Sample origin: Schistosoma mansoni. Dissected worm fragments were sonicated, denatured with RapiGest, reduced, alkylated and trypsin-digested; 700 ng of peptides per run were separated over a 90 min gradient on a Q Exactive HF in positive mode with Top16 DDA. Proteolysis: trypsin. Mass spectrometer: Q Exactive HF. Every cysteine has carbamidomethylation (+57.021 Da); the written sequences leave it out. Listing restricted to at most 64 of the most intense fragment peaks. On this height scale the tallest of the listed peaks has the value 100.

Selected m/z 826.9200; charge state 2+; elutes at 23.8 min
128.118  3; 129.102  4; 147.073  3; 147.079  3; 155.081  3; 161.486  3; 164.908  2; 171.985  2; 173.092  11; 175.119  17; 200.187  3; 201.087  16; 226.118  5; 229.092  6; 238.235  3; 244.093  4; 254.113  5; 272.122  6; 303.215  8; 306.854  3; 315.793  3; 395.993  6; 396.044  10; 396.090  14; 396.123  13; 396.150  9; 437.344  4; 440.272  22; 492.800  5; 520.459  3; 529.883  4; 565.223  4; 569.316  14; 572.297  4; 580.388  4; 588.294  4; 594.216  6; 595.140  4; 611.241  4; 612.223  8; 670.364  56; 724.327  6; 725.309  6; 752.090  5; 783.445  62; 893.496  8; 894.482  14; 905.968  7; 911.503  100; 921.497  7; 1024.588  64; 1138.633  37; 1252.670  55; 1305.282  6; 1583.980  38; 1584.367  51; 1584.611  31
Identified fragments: 911.503 -> y7; 1024.588 -> y8; 783.445 -> y6; 670.364 -> y5; 1252.670 -> y10; 1138.633 -> y9; 440.272 -> y3; 175.119 -> y1; 201.087 -> b2; 894.482 -> y7-NH3; 569.316 -> y4; 173.092 -> a2; 893.496 -> y7-H2O; 612.223 -> b6-NH3; 303.215 -> y2; 272.122 -> b3; 724.327 -> b7-H2O; 229.092 -> NN internal; 725.309 -> b7-NH3; 254.113 -> b3-H2O; 611.241 -> b6-H2O; 244.093 -> EN internal
Matches:
1. EAAENNLQITEHKR (0.99)
Elemental formula: C68H113N23O25
Theoretical neutral mass: 1651.8278 Da
Precursor mass error: -1.4 ppm
Explained intensity: 66%
Cleavages seen: 12 of 13
Order not shown by the fragments: E1-A2